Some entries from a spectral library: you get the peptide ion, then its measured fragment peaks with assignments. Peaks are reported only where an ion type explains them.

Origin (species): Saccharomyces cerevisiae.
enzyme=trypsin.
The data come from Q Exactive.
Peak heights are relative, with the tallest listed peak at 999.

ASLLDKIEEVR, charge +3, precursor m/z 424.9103
131.081 ... 466 (a2); 159.076 ... 460 (b2); 173.128 ... 506 (internal SL-CO); 175.118 ... 358 (y1); 183.112 ... 72 (internal SL-H2O)
199.180 ... 426 (internal LL-CO); 201.123 ... 313 (internal SL); 227.175 ... 77 (internal LL); 244.129 ... 292 (internal DK); 254.150 ... 294 (b3-H2O)
274.187 ... 571 (y2); 357.212 ... 95 (internal LDK); 387.230 ... 214 (y6++); 403.229 ... 184 (y3); 444.741 ... 248 (y7++)
492.280 ... 95 (y8-H2O++); 501.285 ... 383 (y8++); 532.271 ... 894 (y4); 557.826 ... 103 (y9++); 601.337 ... 96 (y10++)
645.355 ... 999 (y5); 773.449 ... 324 (y6); 888.476 ... 605 (y7); 1001.552 ... 217 (y8)
ID confidence: 99%

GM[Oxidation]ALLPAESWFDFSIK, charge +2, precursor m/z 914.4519
129.102 ... 170 (y1-H2O); 130.086 ... 50 (y1-NH3); 147.112 ... 127 (y1); 159.091 ... 51 (immonium W); 205.063 ... 289 (b2)
276.101 ... 737 (b3); 361.188 ... 188 (a4); 389.184 ... 343 (b4); 438.272 ... 204 (b5-CH4SO); 474.272 ... 222 (a5)
494.294 ... 129 (y4); 502.269 ... 136 (b5); 609.325 ... 55 (y5); 1029.498 ... 51 (y8); 1229.579 ... 55 (y10)
1308.626 ... 46 (y11-H2O); 1326.631 ... 999 (y11); 1439.724 ... 112 (y12); 1440.723 ... 113 (y12 isotope); 1552.801 ... 46 (y13)
ID confidence: 99%

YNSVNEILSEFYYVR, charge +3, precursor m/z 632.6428
136.075 ... 999 (immonium Y); 175.119 ... 432 (y1); 183.113 ... 154 (internal LS-H2O); 199.180 ... 168 (internal IL-CO); 201.123 ... 177 (internal LS)
227.176 ... 123 (internal IL); 244.091 ... 144 (internal NE); 437.250 ... 378 (y3); 600.312 ... 553 (y4); 707.294 ... 149 (b6)
747.380 ... 802 (y5); 876.424 ... 373 (y6); 963.455 ... 714 (y7); 1076.531 ... 227 (y8)
ID confidence: 99%

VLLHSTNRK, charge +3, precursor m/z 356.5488
74.061 ... 180 (y1++); 84.081 ... 999 (immonium K-NH3); 86.097 ... 618 (immonium L/I); 101.108 ... 34 (immonium K); 110.072 ... 452 (immonium H)
112.087 ... 30 (immonium R-NH3); 129.102 ... 537 (y1-H2O); 130.086 ... 117 (y1-NH3); 147.113 ... 190 (y1); 185.165 ... 137 (a2)
362.695 ... 58 (y6-H2O++); 371.701 ... 258 (y6++); 428.241 ... 107 (y7++); 484.784 ... 36 (y8++); 518.303 ... 43 (y4)
605.334 ... 231 (y5); 742.389 ... 108 (y6)
ID confidence: 99%